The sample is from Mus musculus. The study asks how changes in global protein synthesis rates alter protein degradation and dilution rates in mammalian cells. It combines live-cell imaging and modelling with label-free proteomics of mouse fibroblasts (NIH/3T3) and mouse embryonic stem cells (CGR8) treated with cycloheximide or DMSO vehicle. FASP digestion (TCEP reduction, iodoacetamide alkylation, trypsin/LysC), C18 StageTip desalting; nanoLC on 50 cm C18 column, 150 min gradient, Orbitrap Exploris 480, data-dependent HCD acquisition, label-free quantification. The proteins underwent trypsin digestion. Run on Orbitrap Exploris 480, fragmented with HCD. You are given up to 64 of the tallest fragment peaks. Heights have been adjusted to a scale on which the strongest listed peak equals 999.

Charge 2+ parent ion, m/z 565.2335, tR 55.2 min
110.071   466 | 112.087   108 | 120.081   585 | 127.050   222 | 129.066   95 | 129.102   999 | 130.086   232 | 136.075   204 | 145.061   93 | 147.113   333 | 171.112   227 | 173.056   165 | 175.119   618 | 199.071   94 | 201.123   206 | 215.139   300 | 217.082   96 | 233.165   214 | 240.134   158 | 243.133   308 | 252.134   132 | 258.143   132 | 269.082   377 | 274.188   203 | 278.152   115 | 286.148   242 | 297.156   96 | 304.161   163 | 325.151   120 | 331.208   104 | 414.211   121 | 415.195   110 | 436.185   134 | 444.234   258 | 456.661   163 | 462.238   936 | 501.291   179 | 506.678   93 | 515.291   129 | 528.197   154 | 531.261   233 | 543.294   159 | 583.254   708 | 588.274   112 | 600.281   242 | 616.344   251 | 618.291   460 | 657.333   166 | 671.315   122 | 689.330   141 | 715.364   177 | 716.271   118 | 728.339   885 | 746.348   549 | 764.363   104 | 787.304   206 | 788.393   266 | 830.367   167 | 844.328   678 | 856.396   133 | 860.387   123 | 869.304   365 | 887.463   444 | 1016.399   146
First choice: IFGC(cam)SEC(cam)EK, probability 90%
Modifications: carbamidomethylation on C4 and carbamidomethylation on C7
Elemental formula: C46H72N12O17S2
Precursor error: -4.9 ppm
Matched intensity: 19%
Bonds covered: 4 of 8
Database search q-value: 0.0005
Protein: Flt3-interacting zinc finger protein 1 (Fiz1, Q9WTJ4)
Location: 417-425
Taxon: Mus musculus
Interpreted peaks: 147.113 is y1 +K | 436.185 is y3 +C(cam)E | 869.304 is y7 | 1016.399 is y8 +F | 129.102 is y1-18 | 130.086 is y1-17 | 258.143 is y2-18 | 233.165 is a2 | 120.081 is imm F